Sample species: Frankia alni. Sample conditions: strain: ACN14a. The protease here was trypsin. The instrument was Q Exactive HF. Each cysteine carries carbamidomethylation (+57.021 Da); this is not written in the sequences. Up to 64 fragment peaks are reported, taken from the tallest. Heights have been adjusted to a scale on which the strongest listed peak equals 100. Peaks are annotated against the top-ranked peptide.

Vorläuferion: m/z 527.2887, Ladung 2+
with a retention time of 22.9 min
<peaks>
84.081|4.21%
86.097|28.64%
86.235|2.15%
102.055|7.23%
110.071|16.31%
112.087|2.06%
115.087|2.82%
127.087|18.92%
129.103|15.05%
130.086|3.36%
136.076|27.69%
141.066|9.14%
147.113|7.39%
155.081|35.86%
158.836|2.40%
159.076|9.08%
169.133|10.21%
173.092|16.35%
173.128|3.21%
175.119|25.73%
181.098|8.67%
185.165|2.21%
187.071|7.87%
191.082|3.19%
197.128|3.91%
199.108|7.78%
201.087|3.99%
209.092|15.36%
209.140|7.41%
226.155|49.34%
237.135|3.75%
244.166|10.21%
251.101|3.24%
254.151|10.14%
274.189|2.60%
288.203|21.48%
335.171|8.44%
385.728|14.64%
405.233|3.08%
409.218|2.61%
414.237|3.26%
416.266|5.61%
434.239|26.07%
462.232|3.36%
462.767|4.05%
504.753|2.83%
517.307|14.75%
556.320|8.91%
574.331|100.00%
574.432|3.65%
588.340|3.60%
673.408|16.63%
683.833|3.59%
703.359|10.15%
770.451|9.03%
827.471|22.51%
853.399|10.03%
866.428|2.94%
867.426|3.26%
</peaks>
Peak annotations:
102.055 a1
112.087 immonium R-NH3
175.119 y1
199.108 a2
209.092 b2-H2O
254.151 internal GPV
274.189 y2
385.728 y8^2
405.233 y9-H2O^2
414.237 y9^2
416.266 y4
462.232 b5-H2O
462.767 y10^2
517.307 y5
556.320 y6-H2O
574.331 y6
673.408 y7
770.451 y8
827.471 y9
Best match: EPGPVGTAAVR
How sure: 0.99
PTMs: none; Elemental formula: C45H76N14O15; Theoretical neutral mass: 1052.5615 Da; Mass error: +1.3 ppm; Matched intensity: 40%; Source protein: Zinc protease (FRAAL6042, Q0RD08); Organism: Frankia alni